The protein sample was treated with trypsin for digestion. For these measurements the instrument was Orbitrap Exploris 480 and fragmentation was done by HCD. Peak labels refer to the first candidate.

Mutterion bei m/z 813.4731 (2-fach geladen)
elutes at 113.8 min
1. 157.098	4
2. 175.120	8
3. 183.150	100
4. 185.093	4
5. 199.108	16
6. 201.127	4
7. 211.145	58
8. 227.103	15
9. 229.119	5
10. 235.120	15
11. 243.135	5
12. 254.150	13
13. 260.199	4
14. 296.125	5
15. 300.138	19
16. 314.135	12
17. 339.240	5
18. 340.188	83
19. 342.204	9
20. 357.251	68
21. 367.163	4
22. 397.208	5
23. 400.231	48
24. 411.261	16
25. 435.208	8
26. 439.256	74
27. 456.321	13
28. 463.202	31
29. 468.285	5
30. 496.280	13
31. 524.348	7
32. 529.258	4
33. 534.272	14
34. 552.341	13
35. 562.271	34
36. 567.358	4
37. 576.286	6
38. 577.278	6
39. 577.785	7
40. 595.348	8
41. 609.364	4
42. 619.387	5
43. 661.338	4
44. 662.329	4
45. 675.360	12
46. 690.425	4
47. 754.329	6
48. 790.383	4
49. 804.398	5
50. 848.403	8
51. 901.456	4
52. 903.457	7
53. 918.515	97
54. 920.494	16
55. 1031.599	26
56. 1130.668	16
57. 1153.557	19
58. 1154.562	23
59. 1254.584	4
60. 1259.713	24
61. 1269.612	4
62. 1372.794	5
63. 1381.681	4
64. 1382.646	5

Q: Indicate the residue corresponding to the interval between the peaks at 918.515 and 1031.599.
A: Gap: 113.084 | Match: leucine or isoleucine (L/I) | Residue mass: 113.084

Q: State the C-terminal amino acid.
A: K, that is, lysine.

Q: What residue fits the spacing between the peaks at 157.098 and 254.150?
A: Measured gap 97.052 versus residue mass 97.053: a match to proline (P).

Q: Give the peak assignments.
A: {"y2 +IK": 260.199, "y3 +P": 357.251, "y4 +V": 456.321, "y5 +Y": 619.387, "y6 +A": 690.425, "y8 +PM": 918.515, "y9 +I": 1031.599, "y10 +V": 1130.668, "y11 +E": 1259.713, "y12 +I": 1372.794, "b2 +GV": 157.098, "b3 +P": 254.150, "b5 +IE": 496.280, "b6 +V": 595.348, "y3-H2O": 339.240, "a5": 468.285, "PMA internal": 300.138, "PIE internal": 340.188, "IEV internal": 342.204, "VPIE internal": 439.256, "PMAY internal": 463.202, "PIEVI internal": 552.341, "PMAYV internal": 562.271}

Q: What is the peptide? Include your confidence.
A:
1. GVPIEVIPMAYVPIK: high, 99%
Probably co-isolated: PESAPSLC[+57.0215]TILDPHAWFDPQR, 3+, precursor 813.06. Ions: y1 175.120, b2 227.103, b3 314.135, y3 400.231, y5 662.329, y6 848.403, y9 1153.557, b13 1381.681